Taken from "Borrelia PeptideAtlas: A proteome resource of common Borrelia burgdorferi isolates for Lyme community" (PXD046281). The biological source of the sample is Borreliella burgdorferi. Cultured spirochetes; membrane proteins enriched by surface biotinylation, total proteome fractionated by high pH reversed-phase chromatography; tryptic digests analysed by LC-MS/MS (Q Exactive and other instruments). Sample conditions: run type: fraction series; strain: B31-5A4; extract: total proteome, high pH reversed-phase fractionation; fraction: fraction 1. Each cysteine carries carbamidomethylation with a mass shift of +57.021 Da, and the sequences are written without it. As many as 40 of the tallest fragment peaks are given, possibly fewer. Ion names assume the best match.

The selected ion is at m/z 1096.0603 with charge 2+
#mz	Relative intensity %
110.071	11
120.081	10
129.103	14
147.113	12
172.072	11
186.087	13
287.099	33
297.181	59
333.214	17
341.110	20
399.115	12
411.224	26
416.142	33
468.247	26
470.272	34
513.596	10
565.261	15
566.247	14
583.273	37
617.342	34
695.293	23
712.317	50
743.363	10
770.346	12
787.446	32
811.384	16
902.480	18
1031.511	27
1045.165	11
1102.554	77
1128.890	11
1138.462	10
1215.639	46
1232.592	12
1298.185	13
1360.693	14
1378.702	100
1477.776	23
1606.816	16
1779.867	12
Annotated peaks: y1 +K = 147.113, y3 +SV = 333.214, y4 +H = 470.272, y5 +F = 617.342, y7 +GL = 787.446, y8 +D = 902.480, y9 +E = 1031.511, y10 +A = 1102.554, y11 +I = 1215.639, y12 +Y = 1378.702, y13 +V = 1477.776, y14 +E = 1606.816, y1-H2O = 129.103, y12-H2O = 1360.693, internal NG = 172.072, internal AN = 186.087, internal NGD = 287.099, internal NGDE = 416.142, imm H = 110.071, imm F = 120.081
Leading candidate: LIANGDEVYIAEDGLFHSVK via the M+1 peak
Estimated confidence: good, 90%
Also possible: -
Explained intensity: 59% | Bond coverage: 12 of 19 | Observed mass: 2190.106 Da (M+1 peak) | Order not shown by the fragments: L1-D6, G14-L15, S18-V19